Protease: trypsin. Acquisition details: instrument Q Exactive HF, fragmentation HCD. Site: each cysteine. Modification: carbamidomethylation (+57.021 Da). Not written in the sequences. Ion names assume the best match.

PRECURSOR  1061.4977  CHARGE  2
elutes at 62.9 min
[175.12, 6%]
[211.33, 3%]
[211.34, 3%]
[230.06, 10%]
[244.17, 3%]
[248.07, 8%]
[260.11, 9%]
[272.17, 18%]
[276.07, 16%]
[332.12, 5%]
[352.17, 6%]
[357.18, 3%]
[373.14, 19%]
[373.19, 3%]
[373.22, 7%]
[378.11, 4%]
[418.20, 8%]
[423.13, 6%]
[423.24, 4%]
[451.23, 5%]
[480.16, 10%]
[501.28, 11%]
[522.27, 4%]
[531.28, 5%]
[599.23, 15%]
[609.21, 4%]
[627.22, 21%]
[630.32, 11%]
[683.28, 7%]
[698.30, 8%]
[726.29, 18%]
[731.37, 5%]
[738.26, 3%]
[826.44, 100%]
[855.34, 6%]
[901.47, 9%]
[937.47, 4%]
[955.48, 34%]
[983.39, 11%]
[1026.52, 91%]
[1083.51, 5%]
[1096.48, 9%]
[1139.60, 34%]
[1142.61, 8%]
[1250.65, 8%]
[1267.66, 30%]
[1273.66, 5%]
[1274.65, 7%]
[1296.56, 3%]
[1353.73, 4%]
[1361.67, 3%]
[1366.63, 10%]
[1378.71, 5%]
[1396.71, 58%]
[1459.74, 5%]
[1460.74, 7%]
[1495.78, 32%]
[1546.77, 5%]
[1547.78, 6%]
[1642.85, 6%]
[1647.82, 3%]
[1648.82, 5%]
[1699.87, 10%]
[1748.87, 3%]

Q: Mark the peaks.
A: y1 = 175.12 | y2 = 272.17 | y3 = 373.22 | y4 = 501.28 | y5 = 630.32 | y7 = 826.44 | y8 = 955.48 | y9 = 1026.52 | y10 = 1139.60 | y11 = 1267.66 | y12 = 1396.71 | y13 = 1495.78 | y14 = 1642.85 | y15 = 1699.87 | b2 = 276.07 | b3 = 423.13 | b4 = 480.16 | b5 = 627.22 | b6 = 726.29 | b7 = 855.34 | b8 = 983.39 | b9 = 1096.48 | b11 = 1296.56 | y8-H2O = 937.47 | y11-NH3 = 1250.65 | y12-H2O = 1378.71 | b5-H2O = 609.21 | a2 = 248.07 | a5 = 599.23 | a6 = 698.30 | int(FGF) = 352.17 | int(VEQ) = 357.18 | int(FGFV) = 451.23

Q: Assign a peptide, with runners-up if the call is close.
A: N[Deamidated]CFGFVEQIAEPVEQTPR (secure)

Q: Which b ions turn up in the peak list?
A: b2, b3, b4, b5, b6, b7, b8, b9 and b11.

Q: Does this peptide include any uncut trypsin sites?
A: There are none.

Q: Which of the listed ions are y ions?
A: y1, y2, y3, y4, y5, y7, y8, y9, y10, y11, y12, y13, y14 and y15.

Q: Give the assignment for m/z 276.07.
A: The peak at m/z 276.07 is b2: the first 2 residues (NC), charge 1+.